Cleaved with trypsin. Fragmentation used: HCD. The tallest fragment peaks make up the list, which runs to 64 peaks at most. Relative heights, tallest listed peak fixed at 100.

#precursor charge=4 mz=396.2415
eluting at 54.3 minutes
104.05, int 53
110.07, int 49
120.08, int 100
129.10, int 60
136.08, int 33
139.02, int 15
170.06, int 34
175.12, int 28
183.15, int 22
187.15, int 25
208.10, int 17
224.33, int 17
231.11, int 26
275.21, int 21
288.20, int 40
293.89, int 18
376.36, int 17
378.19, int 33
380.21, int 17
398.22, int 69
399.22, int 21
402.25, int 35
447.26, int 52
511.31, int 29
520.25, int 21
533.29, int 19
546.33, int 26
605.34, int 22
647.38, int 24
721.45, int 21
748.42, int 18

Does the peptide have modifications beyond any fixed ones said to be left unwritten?
No, none.

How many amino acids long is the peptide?
14 residues long.

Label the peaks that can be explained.
110.07 is immonium H | 120.08 is immonium F | 129.10 is y1-18 | 275.21 is y2 | 380.21 is b3-18 | 398.22 is b3 | 447.26 is y4 | 511.31 is b4 | 546.33 is y5 | 647.38 is y6 | 721.45 is b6 | 748.42 is y7

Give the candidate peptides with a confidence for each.
1. FIHIPLLTTVGDKK (99%)

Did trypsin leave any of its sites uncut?
The chain stayed uncut after K13, which makes 1.

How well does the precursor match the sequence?
A theoretical m/z of 396.2395 puts the error at +5.0 ppm.